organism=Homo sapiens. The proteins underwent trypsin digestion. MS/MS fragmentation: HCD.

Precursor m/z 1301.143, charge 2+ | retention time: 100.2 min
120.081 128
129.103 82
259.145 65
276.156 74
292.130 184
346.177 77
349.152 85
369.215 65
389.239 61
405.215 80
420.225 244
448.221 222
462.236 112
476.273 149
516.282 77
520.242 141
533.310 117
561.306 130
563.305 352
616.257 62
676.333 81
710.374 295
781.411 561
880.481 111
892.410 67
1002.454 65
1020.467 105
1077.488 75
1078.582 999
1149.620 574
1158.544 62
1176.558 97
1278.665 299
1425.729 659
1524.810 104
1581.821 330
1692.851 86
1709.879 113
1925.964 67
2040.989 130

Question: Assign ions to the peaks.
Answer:
* 276.156 = y2 +EK
* 389.239 = y3 +L
* 476.273 = y4 +S
* 563.305 = y5 +S
* 710.374 = y6 +F
* 781.411 = y7 +A
* 880.481 = y8 +V
* 1078.582 = y10 +PT
* 1149.620 = y11 +A
* 1278.665 = y12 +E
* 1425.729 = y13 +F
* 1524.810 = y14 +V
* 1581.821 = y15 +G
* 1709.879 = y16 +Q
* 1925.964 = y18 +SE
* 2040.989 = y19 +D
* 448.221 = b5
* 561.306 = b6 +I
* 676.333 = b7 +D
* 892.410 = b9 +SE
* 1020.467 = b10 +Q
* 1077.488 = b11 +G
* 1176.558 = b12 +V
* 1692.851 = y16-NH3
* 1002.454 = b10-H2O
* 1158.544 = b12-H2O
* 129.103 = a2
* 420.225 = a5
* 533.310 = a6
* 292.130 = internal SGF
* 369.215 = internal APTV
* 405.215 = internal SGFI
* 516.282 = internal PTVAF
* 120.081 = Imm-F

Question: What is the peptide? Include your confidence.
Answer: GVSGFIDSEQGVFEAPTVAFSSLEK, probability 99%

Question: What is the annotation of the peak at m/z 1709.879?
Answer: The peak at m/z 1709.879 is y16: the last 16 residues (QGVFEAPTVAFSSLEK), charge 1+.